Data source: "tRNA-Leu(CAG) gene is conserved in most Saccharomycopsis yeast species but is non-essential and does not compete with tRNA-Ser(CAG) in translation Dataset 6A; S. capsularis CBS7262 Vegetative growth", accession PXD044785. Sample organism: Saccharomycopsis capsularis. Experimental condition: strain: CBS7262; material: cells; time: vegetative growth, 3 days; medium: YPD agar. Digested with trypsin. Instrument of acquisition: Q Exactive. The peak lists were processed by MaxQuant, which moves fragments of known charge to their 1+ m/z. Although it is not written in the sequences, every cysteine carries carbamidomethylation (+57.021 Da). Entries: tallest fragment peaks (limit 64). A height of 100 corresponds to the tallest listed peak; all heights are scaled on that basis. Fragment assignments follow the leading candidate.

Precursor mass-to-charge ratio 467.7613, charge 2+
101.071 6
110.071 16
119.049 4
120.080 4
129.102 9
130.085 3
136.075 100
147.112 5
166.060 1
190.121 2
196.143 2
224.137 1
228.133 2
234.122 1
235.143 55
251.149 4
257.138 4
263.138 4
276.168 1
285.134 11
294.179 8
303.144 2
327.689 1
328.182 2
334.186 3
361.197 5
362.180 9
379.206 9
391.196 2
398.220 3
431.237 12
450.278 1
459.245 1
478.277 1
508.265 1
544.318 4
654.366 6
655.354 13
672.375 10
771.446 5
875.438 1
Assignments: [(101.071, "imm. Q"), (110.071, "imm. H"), (120.080, "imm. F"), (129.102, "y1-H2O"), (130.085, "y1-NH3"), (136.075, "imm. Y"), (147.112, "y1"), (228.133, "int(VQ)"), (235.143, "a2"), (251.149, "int(IH)"), (257.138, "int(HF-CO)"), (263.138, "b2"), (276.168, "y2-H2O"), (285.134, "int(HF)"), (294.179, "y2"), (328.182, "y5-NH3++"), (379.206, "int(QIH)"), (391.196, "b3"), (431.237, "y3"), (459.245, "precursor-NH3++"), (478.277, "int(VQIH)"), (544.318, "y4"), (655.354, "y5-NH3"), (672.375, "y5"), (771.446, "y6")]
Call: YVQIHFK (confidence 0.99)
PTMs: none
Chemical formula: C46H67N11O10
Calculated monoisotopic mass: 933.5072 Da
Precursor error: +0.9 ppm
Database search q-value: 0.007
Source protein: Catalase (DASC09_003310, A0AAV5QE31)